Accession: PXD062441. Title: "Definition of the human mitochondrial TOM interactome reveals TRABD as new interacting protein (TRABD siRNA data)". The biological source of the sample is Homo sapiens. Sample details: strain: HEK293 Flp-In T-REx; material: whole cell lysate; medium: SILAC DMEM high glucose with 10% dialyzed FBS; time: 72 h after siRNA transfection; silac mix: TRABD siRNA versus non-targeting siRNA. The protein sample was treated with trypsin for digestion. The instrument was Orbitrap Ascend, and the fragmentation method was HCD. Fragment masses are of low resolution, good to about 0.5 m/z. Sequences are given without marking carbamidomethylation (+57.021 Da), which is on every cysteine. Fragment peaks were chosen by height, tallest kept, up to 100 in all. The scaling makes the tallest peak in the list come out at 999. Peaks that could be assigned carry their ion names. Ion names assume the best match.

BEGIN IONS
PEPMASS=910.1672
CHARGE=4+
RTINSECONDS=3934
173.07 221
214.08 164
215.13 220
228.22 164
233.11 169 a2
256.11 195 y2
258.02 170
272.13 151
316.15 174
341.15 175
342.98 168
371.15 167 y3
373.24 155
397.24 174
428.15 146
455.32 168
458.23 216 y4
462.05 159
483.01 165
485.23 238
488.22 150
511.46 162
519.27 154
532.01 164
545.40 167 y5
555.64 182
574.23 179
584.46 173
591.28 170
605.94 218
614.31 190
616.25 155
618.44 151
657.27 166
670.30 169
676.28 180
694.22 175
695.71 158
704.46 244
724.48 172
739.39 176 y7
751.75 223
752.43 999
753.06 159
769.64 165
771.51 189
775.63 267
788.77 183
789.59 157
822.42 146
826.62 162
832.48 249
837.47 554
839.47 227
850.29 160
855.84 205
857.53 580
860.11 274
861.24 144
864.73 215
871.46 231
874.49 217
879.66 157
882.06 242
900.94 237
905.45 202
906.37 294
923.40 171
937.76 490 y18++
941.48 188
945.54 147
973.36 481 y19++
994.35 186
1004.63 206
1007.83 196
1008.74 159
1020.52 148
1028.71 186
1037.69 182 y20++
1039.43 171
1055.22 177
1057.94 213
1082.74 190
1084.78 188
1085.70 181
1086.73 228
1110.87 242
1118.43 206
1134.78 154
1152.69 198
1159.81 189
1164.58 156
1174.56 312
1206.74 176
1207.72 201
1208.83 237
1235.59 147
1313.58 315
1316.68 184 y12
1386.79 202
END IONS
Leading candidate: FLNEHPGGEEVLLEQAGVDASESFEDVGHSSDAR(+10)
Est. probability: 85%
Not ruled out: none close
PTMs: a heavy SILAC label on R34
Molecular formula: C148[13C]6H231N39[15N]4O59
Intensity explained: 12%
Bonds covered: 9 of 33
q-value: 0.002
Protein match: Cytochrome b5 type B (CYB5B, O43169)
Protein's organism: Homo sapiens